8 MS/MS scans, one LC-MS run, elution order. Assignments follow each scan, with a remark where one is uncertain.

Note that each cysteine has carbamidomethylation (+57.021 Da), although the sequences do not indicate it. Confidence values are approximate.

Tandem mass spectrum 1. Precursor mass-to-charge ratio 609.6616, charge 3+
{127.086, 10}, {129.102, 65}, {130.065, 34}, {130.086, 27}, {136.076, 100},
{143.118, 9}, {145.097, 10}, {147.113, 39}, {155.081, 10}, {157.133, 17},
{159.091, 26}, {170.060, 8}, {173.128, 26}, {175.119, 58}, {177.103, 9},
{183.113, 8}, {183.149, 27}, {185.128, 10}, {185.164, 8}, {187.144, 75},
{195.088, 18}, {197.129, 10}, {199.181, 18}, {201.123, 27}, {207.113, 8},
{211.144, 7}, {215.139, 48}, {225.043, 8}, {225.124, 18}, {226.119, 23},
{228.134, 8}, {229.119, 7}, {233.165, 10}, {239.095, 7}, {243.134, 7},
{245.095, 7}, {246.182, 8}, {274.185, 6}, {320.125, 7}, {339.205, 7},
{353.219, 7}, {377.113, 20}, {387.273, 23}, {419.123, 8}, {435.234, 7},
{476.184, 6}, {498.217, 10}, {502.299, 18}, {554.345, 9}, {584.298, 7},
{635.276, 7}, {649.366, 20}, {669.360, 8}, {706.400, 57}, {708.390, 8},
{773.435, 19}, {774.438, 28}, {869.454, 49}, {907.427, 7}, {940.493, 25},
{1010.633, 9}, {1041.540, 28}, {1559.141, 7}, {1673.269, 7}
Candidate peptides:
1. TLTSLNGVTAYGFDLVR	0.99
Mods: none
Assignments:
{127.086, 10} "n/a", {129.102, 65} "n/a", {130.065, 34} "n/a", {130.086, 27} "n/a", {136.076, 100} "Y immonium",
{143.118, 9} "n/a", {145.097, 10} "n/a", {147.113, 39} "n/a", {155.081, 10} "n/a", {157.133, 17} "n/a",
{159.091, 26} "n/a", {170.060, 8} "n/a", {173.128, 26} "int SL-CO", {175.119, 58} "y(1)", {177.103, 9} "n/a",
{183.113, 8} "int SL-H2O", {183.149, 27} "n/a", {185.128, 10} "n/a", {185.164, 8} "n/a", {187.144, 75} "a(2)",
{195.088, 18} "n/a", {197.129, 10} "b(2)-H2O", {199.181, 18} "n/a", {201.123, 27} "int SL", {207.113, 8} "n/a",
{211.144, 7} "n/a", {215.139, 48} "b(2)", {225.043, 8} "n/a", {225.124, 18} "n/a", {226.119, 23} "n/a",
{228.134, 8} "int LN", {229.119, 7} "int DL", {233.165, 10} "n/a", {239.095, 7} "n/a", {243.134, 7} "n/a",
{245.095, 7} "n/a", {246.182, 8} "n/a", {274.185, 6} "y(2)", {320.125, 7} "int GFD", {339.205, 7} "n/a",
{353.219, 7} "n/a", {377.113, 20} "n/a", {387.273, 23} "y(3)", {419.123, 8} "n/a", {435.234, 7} "y(7)++",
{476.184, 6} "n/a", {498.217, 10} "n/a", {502.299, 18} "y(4)", {554.345, 9} "n/a", {584.298, 7} "n/a",
{635.276, 7} "n/a", {649.366, 20} "y(5)", {669.360, 8} "b(7)-H2O", {706.400, 57} "n/a", {708.390, 8} "n/a",
{773.435, 19} "n/a", {774.438, 28} "n/a", {869.454, 49} "y(7)", {907.427, 7} "n/a", {940.493, 25} "y(8)",
{1010.633, 9} "n/a", {1041.540, 28} "y(9)", {1559.141, 7} "n/a", {1673.269, 7} "n/a"

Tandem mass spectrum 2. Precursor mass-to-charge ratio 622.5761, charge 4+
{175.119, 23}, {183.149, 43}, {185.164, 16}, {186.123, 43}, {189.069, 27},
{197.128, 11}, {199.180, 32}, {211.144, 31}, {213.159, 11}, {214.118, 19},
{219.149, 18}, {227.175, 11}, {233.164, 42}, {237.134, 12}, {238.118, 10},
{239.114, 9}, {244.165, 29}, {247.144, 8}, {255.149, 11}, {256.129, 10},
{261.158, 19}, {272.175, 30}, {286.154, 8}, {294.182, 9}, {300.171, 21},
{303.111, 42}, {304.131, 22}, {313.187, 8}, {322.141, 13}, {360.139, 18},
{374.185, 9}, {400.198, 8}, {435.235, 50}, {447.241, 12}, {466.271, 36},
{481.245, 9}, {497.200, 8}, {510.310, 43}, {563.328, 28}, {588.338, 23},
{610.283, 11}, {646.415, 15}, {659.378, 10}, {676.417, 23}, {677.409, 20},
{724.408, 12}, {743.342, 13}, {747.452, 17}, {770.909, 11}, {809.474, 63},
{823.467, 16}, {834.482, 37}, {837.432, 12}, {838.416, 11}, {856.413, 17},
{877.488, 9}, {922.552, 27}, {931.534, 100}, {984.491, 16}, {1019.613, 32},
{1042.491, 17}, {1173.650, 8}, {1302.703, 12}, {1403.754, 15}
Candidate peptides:
1. GMNVWLFVHTEEIPSAIKPYR	0.99
Mods: none
Organism: Glycine max
Assignments:
{175.119, 23} "y(1)", {183.149, 43} "n/a", {185.164, 16} "n/a", {186.123, 43} "n/a", {189.069, 27} "b(2)",
{197.128, 11} "n/a", {199.180, 32} "n/a", {211.144, 31} "n/a", {213.159, 11} "n/a", {214.118, 19} "n/a",
{219.149, 18} "n/a", {227.175, 11} "n/a", {233.164, 42} "n/a", {237.134, 12} "n/a", {238.118, 10} "int PSA-H2O",
{239.114, 9} "n/a", {244.165, 29} "n/a", {247.144, 8} "n/a", {255.149, 11} "n/a", {256.129, 10} "int PSA",
{261.158, 19} "n/a", {272.175, 30} "n/a", {286.154, 8} "n/a", {294.182, 9} "n/a", {300.171, 21} "n/a",
{303.111, 42} "b(3)", {304.131, 22} "n/a", {313.187, 8} "n/a", {322.141, 13} "n/a", {360.139, 18} "int TEE",
{374.185, 9} "n/a", {400.198, 8} "int NVW", {435.235, 50} "y(3)", {447.241, 12} "int WLF", {466.271, 36} "y(8)++",
{481.245, 9} "n/a", {497.200, 8} "int HTEE", {510.310, 43} "n/a", {563.328, 28} "y(4)", {588.338, 23} "n/a",
{610.283, 11} "n/a", {646.415, 15} "n/a", {659.378, 10} "n/a", {676.417, 23} "y(5)", {677.409, 20} "n/a",
{724.408, 12} "n/a", {743.342, 13} "n/a", {747.452, 17} "y(6)", {770.909, 11} "y(13)++", {809.474, 63} "n/a",
{823.467, 16} "n/a", {834.482, 37} "y(7)", {837.432, 12} "n/a", {838.416, 11} "n/a", {856.413, 17} "n/a",
{877.488, 9} "n/a", {922.552, 27} "n/a", {931.534, 100} "y(8)", {984.491, 16} "n/a", {1019.613, 32} "n/a",
{1042.491, 17} "n/a", {1173.650, 8} "n/a", {1302.703, 12} "y(11)", {1403.754, 15} "y(12)"

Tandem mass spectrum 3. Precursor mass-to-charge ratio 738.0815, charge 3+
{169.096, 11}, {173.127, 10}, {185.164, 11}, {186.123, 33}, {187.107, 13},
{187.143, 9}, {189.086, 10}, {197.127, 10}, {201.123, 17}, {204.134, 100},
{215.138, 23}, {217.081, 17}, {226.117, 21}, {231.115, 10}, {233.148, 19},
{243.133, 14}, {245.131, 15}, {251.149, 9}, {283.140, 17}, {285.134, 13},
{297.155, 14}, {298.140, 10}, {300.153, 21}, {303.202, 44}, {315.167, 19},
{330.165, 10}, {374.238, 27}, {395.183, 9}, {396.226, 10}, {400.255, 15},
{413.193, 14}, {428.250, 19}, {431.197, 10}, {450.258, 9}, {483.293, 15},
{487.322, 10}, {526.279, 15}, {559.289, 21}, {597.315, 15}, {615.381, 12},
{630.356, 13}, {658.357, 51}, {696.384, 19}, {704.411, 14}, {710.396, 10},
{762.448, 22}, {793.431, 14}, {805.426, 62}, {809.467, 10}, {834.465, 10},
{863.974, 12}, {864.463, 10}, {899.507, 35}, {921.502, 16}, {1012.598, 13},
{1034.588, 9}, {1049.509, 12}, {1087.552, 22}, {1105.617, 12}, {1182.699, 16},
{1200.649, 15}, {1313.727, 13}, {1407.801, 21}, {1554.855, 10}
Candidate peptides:
1. KGELMVFPQGLLHFQIAVGK	0.99
Mods: none
Assignments:
{169.096, 11} "b(2)-NH3", {173.127, 10} "n/a", {185.164, 11} "n/a", {186.123, 33} "b(2)", {187.107, 13} "y(2)-NH3",
{187.143, 9} "n/a", {189.086, 10} "n/a", {197.127, 10} "n/a", {201.123, 17} "n/a", {204.134, 100} "y(2)",
{215.138, 23} "int EL-CO", {217.081, 17} "n/a", {226.117, 21} "int PQ", {231.115, 10} "int MV", {233.148, 19} "n/a",
{243.133, 14} "int EL", {245.131, 15} "int LM", {251.149, 9} "int LH", {283.140, 17} "int PQG", {285.134, 13} "int HF",
{297.155, 14} "b(3)-H2O", {298.140, 10} "b(3)-NH3", {300.153, 21} "int GEL", {303.202, 44} "y(3)", {315.167, 19} "b(3)",
{330.165, 10} "n/a", {374.238, 27} "y(4)", {395.183, 9} "n/a", {396.226, 10} "int PQGL", {400.255, 15} "a(4)",
{413.193, 14} "int HFQ", {428.250, 19} "b(4)", {431.197, 10} "int GELM", {450.258, 9} "y(8)++", {483.293, 15} "n/a",
{487.322, 10} "y(5)", {526.279, 15} "int LHFQ", {559.289, 21} "b(5)", {597.315, 15} "n/a", {615.381, 12} "y(6)",
{630.356, 13} "n/a", {658.357, 51} "b(6)", {696.384, 19} "n/a", {704.411, 14} "y(13)++", {710.396, 10} "n/a",
{762.448, 22} "y(7)", {793.431, 14} "n/a", {805.426, 62} "b(7)", {809.467, 10} "n/a", {834.465, 10} "n/a",
{863.974, 12} "n/a", {864.463, 10} "n/a", {899.507, 35} "y(8)", {921.502, 16} "n/a", {1012.598, 13} "y(9)",
{1034.588, 9} "n/a", {1049.509, 12} "n/a", {1087.552, 22} "b(10)", {1105.617, 12} "n/a", {1182.699, 16} "y(11)",
{1200.649, 15} "b(11)", {1313.727, 13} "b(12)", {1407.801, 21} "y(13)", {1554.855, 10} "n/a"

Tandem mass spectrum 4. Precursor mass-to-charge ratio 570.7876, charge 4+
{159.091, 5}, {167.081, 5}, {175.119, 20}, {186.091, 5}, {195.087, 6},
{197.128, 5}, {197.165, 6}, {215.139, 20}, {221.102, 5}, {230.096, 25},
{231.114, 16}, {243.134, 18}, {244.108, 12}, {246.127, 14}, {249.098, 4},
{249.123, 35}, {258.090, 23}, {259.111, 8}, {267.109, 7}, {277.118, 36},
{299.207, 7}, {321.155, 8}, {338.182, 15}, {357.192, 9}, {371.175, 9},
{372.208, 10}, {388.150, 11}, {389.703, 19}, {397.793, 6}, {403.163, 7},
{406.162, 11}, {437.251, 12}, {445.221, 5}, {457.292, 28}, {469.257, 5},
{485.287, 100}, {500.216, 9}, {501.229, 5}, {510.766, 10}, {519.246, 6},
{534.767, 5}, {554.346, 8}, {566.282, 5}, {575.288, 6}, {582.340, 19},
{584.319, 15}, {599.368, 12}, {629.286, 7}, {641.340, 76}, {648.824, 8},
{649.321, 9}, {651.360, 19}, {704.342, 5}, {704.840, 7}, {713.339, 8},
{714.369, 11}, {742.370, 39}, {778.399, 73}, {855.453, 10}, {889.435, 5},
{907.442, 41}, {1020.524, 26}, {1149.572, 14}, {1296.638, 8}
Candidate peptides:
1. KGWIPCLEFELEHGFVYR	0.99
Mods: only the fixed ones
Assignments:
{159.091, 5} "W immonium", {167.081, 5} "n/a", {175.119, 20} "y(1)", {186.091, 5} "n/a", {195.087, 6} "int HG",
{197.128, 5} "n/a", {197.165, 6} "n/a", {215.139, 20} "int LE-CO", {221.102, 5} "n/a", {230.096, 25} "int PC-CO",
{231.114, 16} "n/a", {243.134, 18} "int LE", {244.108, 12} "int GW", {246.127, 14} "n/a", {249.098, 4} "int EH-H2O",
{249.123, 35} "int EF-CO", {258.090, 23} "int PC", {259.111, 8} "n/a", {267.109, 7} "int EH", {277.118, 36} "int EF",
{299.207, 7} "n/a", {321.155, 8} "y(2)-NH3", {338.182, 15} "y(2)", {357.192, 9} "int GWI", {371.175, 9} "int IPC",
{372.208, 10} "n/a", {388.150, 11} "int EFE-H2O", {389.703, 19} "y(6)++", {397.793, 6} "n/a", {403.163, 7} "int CLE",
{406.162, 11} "int EFE", {437.251, 12} "y(3)", {445.221, 5} "y(7)-H2O++", {457.292, 28} "a(4)", {469.257, 5} "n/a",
{485.287, 100} "b(4)", {500.216, 9} "int PCLE", {501.229, 5} "n/a", {510.766, 10} "y(8)++", {519.246, 6} "int LEFE",
{534.767, 5} "n/a", {554.346, 8} "a(5)", {566.282, 5} "b(9)++", {575.288, 6} "y(9)++", {582.340, 19} "b(5)",
{584.319, 15} "y(4)", {599.368, 12} "n/a", {629.286, 7} "n/a", {641.340, 76} "y(5)", {648.824, 8} "y(10)++",
{649.321, 9} "y(10)++ iso1", {651.360, 19} "n/a", {704.342, 5} "y(11)-H2O++", {704.840, 7} "y(11)-H2O++ iso1", {713.339, 8} "y(11)++",
{714.369, 11} "n/a", {742.370, 39} "b(6)", {778.399, 73} "y(6)", {855.453, 10} "b(7)", {889.435, 5} "y(7)-H2O",
{907.442, 41} "y(7)", {1020.524, 26} "y(8)", {1149.572, 14} "y(9)", {1296.638, 8} "y(10)"

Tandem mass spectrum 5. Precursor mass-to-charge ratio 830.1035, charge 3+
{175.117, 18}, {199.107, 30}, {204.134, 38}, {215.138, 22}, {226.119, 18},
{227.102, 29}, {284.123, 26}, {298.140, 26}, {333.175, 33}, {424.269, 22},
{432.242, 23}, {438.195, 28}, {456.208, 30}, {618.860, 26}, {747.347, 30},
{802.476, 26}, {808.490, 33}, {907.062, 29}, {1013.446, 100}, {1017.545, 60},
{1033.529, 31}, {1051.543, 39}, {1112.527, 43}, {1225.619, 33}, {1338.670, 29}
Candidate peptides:
1. APEGTPASGGLLVIIVHEAEDVEGK	0.90
Mods: none
Assignments:
{175.117, 18} "n/a", {199.107, 30} "int TP", {204.134, 38} "y(2)", {215.138, 22} "n/a", {226.119, 18} "n/a",
{227.102, 29} "int PE", {284.123, 26} "int PEG", {298.140, 26} "b(3)", {333.175, 33} "y(3)", {424.269, 22} "n/a",
{432.242, 23} "y(4)", {438.195, 28} "b(5)-H2O", {456.208, 30} "b(5)", {618.860, 26} "n/a", {747.347, 30} "y(7)",
{802.476, 26} "n/a", {808.490, 33} "n/a", {907.062, 29} "n/a", {1013.446, 100} "y(9)", {1017.545, 60} "n/a",
{1033.529, 31} "b(12)-H2O", {1051.543, 39} "b(12)", {1112.527, 43} "y(10)", {1225.619, 33} "y(11)", {1338.670, 29} "y(12)"

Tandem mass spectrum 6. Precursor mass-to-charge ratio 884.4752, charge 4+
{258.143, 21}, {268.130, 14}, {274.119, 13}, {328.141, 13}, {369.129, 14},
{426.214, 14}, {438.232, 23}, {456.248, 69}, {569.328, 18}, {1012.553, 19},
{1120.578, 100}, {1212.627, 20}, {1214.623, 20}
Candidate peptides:
1. VASWIGIPTSVAIPFGVFEHVLSDKPNQAVAER	0.60
Assignments:
{258.143, 21} "b(3)", {268.130, 14} "n/a", {274.119, 13} "int SW", {328.141, 13} "n/a", {369.129, 14} "n/a",
{426.214, 14} "b(4)-H2O", {438.232, 23} "n/a", {456.248, 69} "y(4)-H2O", {569.328, 18} "int PTSVAI", {1012.553, 19} "b(10)",
{1120.578, 100} "y(20)++", {1212.627, 20} "y(22)++", {1214.623, 20} "y(11)"

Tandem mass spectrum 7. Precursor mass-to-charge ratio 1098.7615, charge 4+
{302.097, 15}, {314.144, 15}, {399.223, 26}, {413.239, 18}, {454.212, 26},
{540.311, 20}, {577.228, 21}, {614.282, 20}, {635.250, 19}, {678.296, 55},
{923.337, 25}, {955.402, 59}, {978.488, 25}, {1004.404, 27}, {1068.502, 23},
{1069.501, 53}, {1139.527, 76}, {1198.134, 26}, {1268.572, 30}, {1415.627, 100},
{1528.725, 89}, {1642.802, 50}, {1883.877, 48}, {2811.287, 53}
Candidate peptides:
1. TASCGGTQCVNTFGDEQLAVDLLANQLLFEALNYSHFCK	0.90
Mods: only the fixed ones
Assignments:
{302.097, 15} "int GDE", {314.144, 15} "int ANQ", {399.223, 26} "int LAVD", {413.239, 18} "int DLLA", {454.212, 26} "y(3)",
{540.311, 20} "n/a", {577.228, 21} "n/a", {614.282, 20} "n/a", {635.250, 19} "b(7)", {678.296, 55} "y(5)",
{923.337, 25} "b(9)", {955.402, 59} "y(7)", {978.488, 25} "n/a", {1004.404, 27} "b(10)-H2O", {1068.502, 23} "y(8)",
{1069.501, 53} "n/a", {1139.527, 76} "y(9)", {1198.134, 26} "n/a", {1268.572, 30} "y(10)", {1415.627, 100} "y(11)",
{1528.725, 89} "y(12)", {1642.802, 50} "n/a", {1883.877, 48} "y(15)", {2811.287, 53} "n/a"

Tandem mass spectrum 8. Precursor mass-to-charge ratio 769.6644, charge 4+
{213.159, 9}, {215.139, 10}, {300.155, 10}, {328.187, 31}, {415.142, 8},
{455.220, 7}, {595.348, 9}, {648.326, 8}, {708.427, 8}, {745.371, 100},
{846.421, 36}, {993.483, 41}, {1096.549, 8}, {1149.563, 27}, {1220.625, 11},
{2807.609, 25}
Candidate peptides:
1. IVDLATLTGACIIGLGSSIAGVFTPSDDLAK	0.90
Mods: only the fixed ones
Organism: Glycine max
Assignments:
{213.159, 9} "b(2)", {215.139, 10} "int TL", {300.155, 10} "int DLA", {328.187, 31} "b(3)", {415.142, 8} "int PSDD",
{455.220, 7} "n/a", {595.348, 9} "b(6)-H2O", {648.326, 8} "y(6)", {708.427, 8} "b(7)-H2O", {745.371, 100} "y(7)",
{846.421, 36} "y(8)", {993.483, 41} "y(9)", {1096.549, 8} "y(22)++", {1149.563, 27} "y(11)", {1220.625, 11} "y(12)",
{2807.609, 25} "n/a"

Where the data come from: Sample origin: Glycine max. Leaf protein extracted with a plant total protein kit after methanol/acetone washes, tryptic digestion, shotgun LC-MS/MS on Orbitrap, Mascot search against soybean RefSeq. Sample details: material: leaf; setting: growth chamber, vermiculite; time: 28 days after planting. Proteolysis: trypsin. These spectra were measured on Q Exactive HF.